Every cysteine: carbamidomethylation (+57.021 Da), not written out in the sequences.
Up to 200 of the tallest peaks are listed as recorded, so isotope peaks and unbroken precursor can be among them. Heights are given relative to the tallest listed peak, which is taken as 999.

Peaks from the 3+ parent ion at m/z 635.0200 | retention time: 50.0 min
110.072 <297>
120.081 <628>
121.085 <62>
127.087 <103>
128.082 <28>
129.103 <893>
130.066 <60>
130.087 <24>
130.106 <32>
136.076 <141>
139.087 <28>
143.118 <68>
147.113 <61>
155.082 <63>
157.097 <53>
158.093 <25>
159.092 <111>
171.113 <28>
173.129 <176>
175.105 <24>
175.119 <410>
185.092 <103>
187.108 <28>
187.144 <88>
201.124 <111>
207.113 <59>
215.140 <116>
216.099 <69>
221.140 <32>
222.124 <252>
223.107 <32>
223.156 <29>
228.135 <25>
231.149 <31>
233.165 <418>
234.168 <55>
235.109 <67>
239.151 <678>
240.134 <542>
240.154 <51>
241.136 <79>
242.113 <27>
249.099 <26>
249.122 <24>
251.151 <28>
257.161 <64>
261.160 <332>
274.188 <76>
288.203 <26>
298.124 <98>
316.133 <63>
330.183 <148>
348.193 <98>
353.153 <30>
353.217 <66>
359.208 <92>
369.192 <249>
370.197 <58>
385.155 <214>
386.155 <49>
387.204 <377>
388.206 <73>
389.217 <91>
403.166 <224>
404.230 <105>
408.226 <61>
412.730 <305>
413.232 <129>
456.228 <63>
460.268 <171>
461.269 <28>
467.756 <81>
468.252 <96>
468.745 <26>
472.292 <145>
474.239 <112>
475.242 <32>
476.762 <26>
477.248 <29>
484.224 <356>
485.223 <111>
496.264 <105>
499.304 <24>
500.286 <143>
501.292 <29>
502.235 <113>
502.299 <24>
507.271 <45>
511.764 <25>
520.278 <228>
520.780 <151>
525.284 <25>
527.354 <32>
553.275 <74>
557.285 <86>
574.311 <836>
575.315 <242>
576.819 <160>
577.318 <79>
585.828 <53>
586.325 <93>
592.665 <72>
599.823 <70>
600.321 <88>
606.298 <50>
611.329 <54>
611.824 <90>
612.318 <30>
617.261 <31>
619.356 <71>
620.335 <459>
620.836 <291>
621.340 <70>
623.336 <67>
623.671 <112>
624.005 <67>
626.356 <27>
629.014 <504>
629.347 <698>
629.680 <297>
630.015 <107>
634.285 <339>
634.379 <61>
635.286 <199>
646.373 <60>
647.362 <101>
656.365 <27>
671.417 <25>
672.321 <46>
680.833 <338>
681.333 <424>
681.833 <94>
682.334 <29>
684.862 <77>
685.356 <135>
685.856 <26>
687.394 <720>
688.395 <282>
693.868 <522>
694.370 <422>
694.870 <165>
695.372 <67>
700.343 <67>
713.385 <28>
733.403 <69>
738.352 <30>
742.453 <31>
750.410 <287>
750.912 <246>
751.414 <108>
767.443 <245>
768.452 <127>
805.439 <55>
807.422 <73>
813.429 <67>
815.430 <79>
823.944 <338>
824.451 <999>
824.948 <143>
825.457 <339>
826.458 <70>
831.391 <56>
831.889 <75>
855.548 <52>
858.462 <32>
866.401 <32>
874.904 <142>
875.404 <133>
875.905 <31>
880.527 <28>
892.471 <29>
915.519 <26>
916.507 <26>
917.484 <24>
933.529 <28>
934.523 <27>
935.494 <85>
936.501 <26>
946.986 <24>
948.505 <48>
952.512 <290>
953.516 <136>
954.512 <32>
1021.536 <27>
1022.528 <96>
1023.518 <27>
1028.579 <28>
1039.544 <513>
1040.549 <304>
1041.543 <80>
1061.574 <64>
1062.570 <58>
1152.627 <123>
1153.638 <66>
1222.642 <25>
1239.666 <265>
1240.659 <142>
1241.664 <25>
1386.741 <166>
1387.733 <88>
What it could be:
#1 QKFLFSLSQHINWVR	confident, 99%
Modifications: none
Calculated mass: 1902.0264 Da
Precursor error: +6.2 ppm
Share of listed intensity explained: 68%
Bonds covered: 13 of 14
Order taken from the database: Q1-K2
Peaks accounted for: 110.072 = immonium H, 120.081 = immonium F, 121.085 = immonium F isotope, 158.093 = y1-17, 159.092 = immonium W, 173.129 = internal SL-28, 175.119 = y1, 201.124 = internal SL, 207.113 = internal FS-28, 216.099 = internal SQ, 222.124 = y3-17(2+), 223.156 = internal HI-28, 228.135 = internal IN, 233.165 = internal FL-28, 234.168 = internal FL-28 isotope, 235.109 = internal FS, 239.151 = b2-18, 240.134 = b2-17, 240.154 = b2-18 isotope, 241.136 = b2-17 isotope, 251.151 = internal HI, 257.161 = b2, 261.160 = internal FL, 274.188 = y2, 330.183 = internal LFS-18, 348.193 = internal LFS, 387.204 = b3-17, 388.206 = b3-17 isotope, 404.230 = b3, 408.226 = internal FLF, 412.730 = y6(2+), 413.232 = y6(2+) isotope, 460.268 = y3, 461.269 = y3 isotope, 467.756 = b8-17(2+), 476.762 = y7(2+), 499.304 = b4-18, 500.286 = b4-17, 501.292 = b4-17 isotope, 511.764 = y8-17(2+), 520.278 = y8(2+), 520.780 = y8(2+) isotope, 557.285 = y4-17, 574.311 = y4, 575.315 = y4 isotope, 576.819 = y9(2+), 577.318 = y9(2+) isotope, 599.823 = b10-18(2+), 600.321 = b10-18(2+) isotope, 611.329 = y10-18(2+), 611.824 = y10-17(2+), 620.335 = y10(2+), 620.836 = y10(2+) isotope, 621.340 = y10(2+) 2nd isotope, 629.014 = prec-18(3+), 629.347 = prec-17(3+), 629.680 = prec-17(3+) isotope, 630.015 = prec-17(3+) 2nd isotope, 646.373 = b5-18, 647.362 = b5-17, 656.365 = b11-18(2+), 684.862 = y11-18(2+), 685.356 = y11-17(2+), 685.856 = y11-17(2+) isotope, 687.394 = y5, 688.395 = y5 isotope, 693.868 = y11(2+), 694.370 = y11(2+) isotope, 694.870 = y11(2+) 2nd isotope, 695.372 = y11(2+) 3rd isotope, 713.385 = b12-18(2+), 733.403 = b6-18, 750.410 = y12(2+), 750.912 = y12(2+) isotope, 751.414 = y12(2+) 2nd isotope, 807.422 = y6-17, 815.430 = b13(2+), 823.944 = y13(2+), 824.451 = y6, 825.457 = y6 isotope, 826.458 = y6 2nd isotope, 935.494 = y7-17, 936.501 = y7-17 isotope, 952.512 = y7, 953.516 = y7 isotope, 954.512 = y7 2nd isotope, 1021.536 = y8-18, 1039.544 = y8, 1040.549 = y8 isotope, 1061.574 = b9-18, 1062.570 = b9-18 isotope, 1152.627 = y9, 1153.638 = y9 isotope, 1222.642 = y10-17, 1239.666 = y10, 1240.659 = y10 isotope, 1241.664 = y10 2nd isotope, 1386.741 = y11, 1387.733 = y11 isotope

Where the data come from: Sample organism: Homo sapiens. Protease used: trypsin. Dissociation method: HCD.